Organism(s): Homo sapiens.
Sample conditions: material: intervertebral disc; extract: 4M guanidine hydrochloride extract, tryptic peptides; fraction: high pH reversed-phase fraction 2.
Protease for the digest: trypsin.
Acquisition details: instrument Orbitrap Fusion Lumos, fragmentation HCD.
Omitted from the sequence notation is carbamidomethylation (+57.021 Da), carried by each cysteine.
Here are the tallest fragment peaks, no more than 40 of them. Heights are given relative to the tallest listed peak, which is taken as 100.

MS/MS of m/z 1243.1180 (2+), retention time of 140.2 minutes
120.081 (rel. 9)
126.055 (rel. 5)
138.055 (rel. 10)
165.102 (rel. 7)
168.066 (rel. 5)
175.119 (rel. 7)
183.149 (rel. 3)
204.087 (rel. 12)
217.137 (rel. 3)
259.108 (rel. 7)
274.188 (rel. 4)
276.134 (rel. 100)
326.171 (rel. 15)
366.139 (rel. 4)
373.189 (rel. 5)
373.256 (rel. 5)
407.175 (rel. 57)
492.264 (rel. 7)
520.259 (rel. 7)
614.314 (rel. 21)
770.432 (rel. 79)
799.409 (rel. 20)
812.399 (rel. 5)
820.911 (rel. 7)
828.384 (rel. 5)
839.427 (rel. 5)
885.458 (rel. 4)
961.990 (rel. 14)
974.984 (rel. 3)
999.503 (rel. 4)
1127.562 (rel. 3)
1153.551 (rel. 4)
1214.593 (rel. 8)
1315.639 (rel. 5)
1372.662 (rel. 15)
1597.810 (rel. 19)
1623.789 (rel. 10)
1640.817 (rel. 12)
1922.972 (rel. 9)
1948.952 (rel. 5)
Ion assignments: 175.119 [y1 +R]; 274.188 [y2 +V]; 373.256 [y3 +V]; 770.432 [y6 +PNW]; 885.458 [y7 +D]; 999.503 [y8 +N]; 1127.562 [y9 +Q]; 1214.593 [y10 +S]; 1315.639 [y11 +T]; 1372.662 [y12 +G]; 1640.817 [y14 +PK[Carbamyl]]; 820.911 [y14++]; 276.134 [b2 +FQ]; 407.175 [b3 +M]; 520.259 [b4 +I]; 1623.789 [y14-NH3]; 812.399 [y14-NH3++]; 1948.952 [y17-NH3]; 974.984 [y17-NH3++]; 259.108 [b2-NH3]; 492.264 [a4]; 326.171 [internal-PLD]; 373.189 [internal-QMI]; 120.081 [Imm-F]
Putative peptide: FQMIPLDPK[Carbamyl]GTSQNDPNWVVR - 90%
Formula: C110H169N31O33S; Theoretical neutral mass: 2484.2220 Da; Precursor error: -0.2 ppm; Explained intensity: 73%; Cleavages seen: 14 of 20; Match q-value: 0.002; Protein: Thrombospondin-1 (THBS1, P07996); Residues: 960-980; Organism: Homo sapiens; Measured neutral mass: 2484.221 Da; Residues whose order the peaks leave open: F1-Q2, P5-D7, P8-K9, P16-W18